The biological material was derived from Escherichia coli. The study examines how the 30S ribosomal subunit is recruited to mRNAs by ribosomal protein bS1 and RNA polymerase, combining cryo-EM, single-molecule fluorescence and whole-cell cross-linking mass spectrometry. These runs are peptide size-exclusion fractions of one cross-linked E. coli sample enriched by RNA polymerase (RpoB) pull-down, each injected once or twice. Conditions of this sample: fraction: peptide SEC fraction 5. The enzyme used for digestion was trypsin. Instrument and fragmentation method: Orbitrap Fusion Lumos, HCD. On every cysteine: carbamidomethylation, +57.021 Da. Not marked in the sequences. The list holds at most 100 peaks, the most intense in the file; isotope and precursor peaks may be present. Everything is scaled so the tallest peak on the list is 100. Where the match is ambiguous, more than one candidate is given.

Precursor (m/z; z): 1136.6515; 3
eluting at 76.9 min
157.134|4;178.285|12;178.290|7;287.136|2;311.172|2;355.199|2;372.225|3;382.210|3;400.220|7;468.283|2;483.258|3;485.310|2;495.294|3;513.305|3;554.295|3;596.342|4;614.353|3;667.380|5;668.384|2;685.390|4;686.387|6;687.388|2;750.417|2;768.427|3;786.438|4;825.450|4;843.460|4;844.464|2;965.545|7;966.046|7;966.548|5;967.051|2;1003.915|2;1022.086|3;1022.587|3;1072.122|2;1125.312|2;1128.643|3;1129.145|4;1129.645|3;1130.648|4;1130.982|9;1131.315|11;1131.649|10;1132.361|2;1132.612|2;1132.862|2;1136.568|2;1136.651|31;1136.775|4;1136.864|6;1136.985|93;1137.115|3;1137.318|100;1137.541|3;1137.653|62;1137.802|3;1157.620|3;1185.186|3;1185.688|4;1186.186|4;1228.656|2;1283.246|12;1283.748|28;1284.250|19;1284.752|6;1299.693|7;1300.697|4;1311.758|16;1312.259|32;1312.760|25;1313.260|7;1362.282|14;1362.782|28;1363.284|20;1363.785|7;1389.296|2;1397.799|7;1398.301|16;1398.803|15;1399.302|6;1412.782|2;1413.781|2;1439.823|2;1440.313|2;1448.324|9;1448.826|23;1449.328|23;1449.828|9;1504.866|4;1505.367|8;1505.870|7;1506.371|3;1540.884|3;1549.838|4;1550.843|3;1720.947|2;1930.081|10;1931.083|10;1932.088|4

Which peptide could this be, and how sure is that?
#1 LGSAALTATGPVLNVLPLGIHIAAQETLPELATR (prob. 0.99)

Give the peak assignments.
287.14 int. GSAA; 311.17 b(4)-H2O; 355.20 int. TGPV; 372.23 a(5); 382.21 b(5)-H2O; 400.22 b(5); 485.31 a(6); 495.29 b(6)-H2O; 513.31 b(6); 596.34 b(7)-H2O; 614.35 b(7); 667.38 b(8)-H2O; 668.38 b(8)-H2O isotope; 685.39 b(8); 686.39 y(6); 687.39 y(6) isotope; 768.43 b(9)-H2O; 786.44 b(9); 825.45 b(10)-H2O; 843.46 b(10); 844.46 b(10) isotope; 965.55 y(18)++; 966.05 y(18)++ isotope; 966.55 y(18)++ 2nd isotope; 967.05 y(18)++ 3rd isotope; 1022.09 y(19)++; 1022.59 y(19)++ isotope; 1128.64 y(21)++; 1129.15 y(21)++ isotope; 1129.65 y(21)++ 2nd isotope; 1130.65 precursor-H2O+++; 1130.98 precursor-H2O+++ isotope; 1131.32 precursor-H2O+++ 2nd isotope; 1131.65 precursor-H2O+++ 3rd isotope; 1136.65 precursor+++; 1136.99 precursor+++ isotope; 1137.32 precursor+++ 2nd isotope; 1137.65 precursor+++ 3rd isotope; 1157.62 y(10); 1185.19 y(22)++; 1185.69 y(22)++ isotope; 1186.19 y(22)++ 2nd isotope; 1228.66 y(11); 1283.25 y(24)++; 1283.75 y(24)++ isotope; 1284.25 y(24)++ 2nd isotope; 1284.75 y(24)++ 3rd isotope; 1299.69 y(12); 1300.70 y(12) isotope; 1311.76 y(25)++; 1312.26 y(25)++ isotope; 1312.76 y(25)++ 2nd isotope; 1313.26 y(25)++ 3rd isotope; 1362.28 y(26)++; 1362.78 y(26)++ isotope; 1363.28 y(26)++ 2nd isotope; 1363.79 y(26)++ 3rd isotope; 1389.30 y(27)-NH3++; 1397.80 y(27)++; 1398.30 y(27)++ isotope; 1398.80 y(27)++ 2nd isotope; 1399.30 y(27)++ 3rd isotope; 1412.78 y(13); 1413.78 y(13) isotope; 1439.82 y(28)-NH3++; 1440.31 y(28)-NH3++ isotope; 1448.32 y(28)++; 1448.83 y(28)++ isotope; 1449.33 y(28)++ 2nd isotope; 1449.83 y(28)++ 3rd isotope; 1504.87 y(29)++; 1505.37 y(29)++ isotope; 1505.87 y(29)++ 2nd isotope; 1506.37 y(29)++ 3rd isotope; 1549.84 y(14); 1550.84 y(14) isotope; 1930.08 y(18); 1931.08 y(18) isotope; 1932.09 y(18) 2nd isotope

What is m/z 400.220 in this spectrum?
That's b(5) at m/z 400.220, in other words the first 5 residues (LGSAA), charge 1+.

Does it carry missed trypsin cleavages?
No.

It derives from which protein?
Enterobactin synthase component F (entF, Q8XBV9), residues 279 to 312.